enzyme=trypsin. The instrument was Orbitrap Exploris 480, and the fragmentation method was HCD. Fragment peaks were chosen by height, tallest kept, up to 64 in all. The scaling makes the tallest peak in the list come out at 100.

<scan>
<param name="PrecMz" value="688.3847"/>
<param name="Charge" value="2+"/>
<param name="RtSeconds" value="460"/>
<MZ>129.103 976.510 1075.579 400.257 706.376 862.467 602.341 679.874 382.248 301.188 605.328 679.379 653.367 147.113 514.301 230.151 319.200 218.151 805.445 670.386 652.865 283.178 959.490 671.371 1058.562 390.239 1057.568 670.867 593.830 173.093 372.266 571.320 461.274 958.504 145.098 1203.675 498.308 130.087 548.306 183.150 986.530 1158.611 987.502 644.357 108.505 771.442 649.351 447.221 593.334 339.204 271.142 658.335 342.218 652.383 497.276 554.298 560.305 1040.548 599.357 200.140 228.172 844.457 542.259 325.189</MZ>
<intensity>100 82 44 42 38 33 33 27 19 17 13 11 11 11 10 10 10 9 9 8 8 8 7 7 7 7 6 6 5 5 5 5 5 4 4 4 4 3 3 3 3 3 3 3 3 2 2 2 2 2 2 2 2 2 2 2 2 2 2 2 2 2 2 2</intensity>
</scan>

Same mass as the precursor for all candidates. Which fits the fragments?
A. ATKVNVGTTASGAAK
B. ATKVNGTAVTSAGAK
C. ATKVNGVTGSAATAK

Candidate C, ATKVNGVTGSAATAK. b and y ions that find a matching peak: 17 for A, 15 for B and 25 for C.

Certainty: 99%
Identified fragments: 129.103 -> y1-H2O | 130.087 -> y1-NH3 | 145.098 -> a2 | 147.113 -> y1 | 173.093 -> b2 | 200.140 -> y2-H2O | 218.151 -> y2 | 228.172 -> internal KV | 230.151 -> internal TK | 271.142 -> internal VNG | 283.178 -> b3-H2O | 301.188 -> b3 | 319.200 -> y3 | 382.248 -> b4-H2O | 390.239 -> y4 | 400.257 -> b4 | 461.274 -> y5 | 497.276 -> b5-NH3 | 514.301 -> b5 | 548.306 -> y6 | 554.298 -> b6-NH3 | 571.320 -> b6 | 593.334 -> y13-H2O^2 | 593.830 -> y13-NH3^2 | 602.341 -> y13^2 | 605.328 -> y7 | 644.357 -> y14-NH3^2 | 652.383 -> b7-H2O | 652.865 -> y14^2 | 653.367 -> b7-NH3 | 670.386 -> b7 | 679.379 -> parent-H2O^2 | 679.874 -> parent-NH3^2 | 706.376 -> y8 | 771.442 -> b8 | 805.445 -> y9 | 844.457 -> y10-H2O | 862.467 -> y10 | 958.504 -> y11-H2O | 959.490 -> y11-NH3 | 976.510 -> y11 | 986.530 -> b11 | 1040.548 -> b12-NH3 | 1057.568 -> b12 | 1058.562 -> b12+i | 1075.579 -> y12 | 1158.611 -> b13 | 1203.675 -> y13